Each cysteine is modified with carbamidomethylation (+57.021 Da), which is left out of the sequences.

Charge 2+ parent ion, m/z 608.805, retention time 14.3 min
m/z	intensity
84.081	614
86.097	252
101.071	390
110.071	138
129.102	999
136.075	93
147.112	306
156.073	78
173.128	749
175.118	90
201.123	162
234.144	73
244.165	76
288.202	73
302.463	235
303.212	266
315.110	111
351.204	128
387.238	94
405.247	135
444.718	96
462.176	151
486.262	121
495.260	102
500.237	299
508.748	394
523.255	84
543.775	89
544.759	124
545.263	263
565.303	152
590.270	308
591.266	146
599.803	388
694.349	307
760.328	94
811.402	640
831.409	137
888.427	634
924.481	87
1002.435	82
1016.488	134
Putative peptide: SLQGHEFDRK
Conf.: firm
Other candidates: n/a
Modifications: none
Molecular formula: C52H81N17O17
Theoretical neutral mass: 1215.5996 Da
Intensity explained: 66%
Bonds covered: 7 of 9
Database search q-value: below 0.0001
Protein match: 5'-nucleotidase (A0A7M7TCQ5)
Protein positions: 117-126
Residues whose order the peaks leave open: S1-L2, F7-D8
Fragment annotation: immonium K-17 (84.081) | immonium L/I (86.097) | immonium Q (101.071) | immonium H (110.071) | y1-18 (129.102) | y1 (147.112) | a2 (173.128) | b2 (201.123) | y2 (303.212) | y7(2+) (444.718) | y8-17(2+) (500.237) | y8(2+) (508.748) | b5 (523.255) | y4 (565.303) | precursor-18(2+) (599.803) | y5 (694.349) | y6 (831.409) | y7 (888.427) | y8 (1016.488)
Likely also present: KYIPNNPQNK (2+, m/z 608.33): b3 (405.247) | y4 (486.262) | y7 (811.402) | y8 (924.481)

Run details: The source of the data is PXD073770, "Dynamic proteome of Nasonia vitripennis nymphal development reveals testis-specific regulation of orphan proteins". Organism(s): Nasonia vitripennis. Proteins were subjected to digestion with trypsin. The mass spectrometer used for acquisition was Q Exactive HF.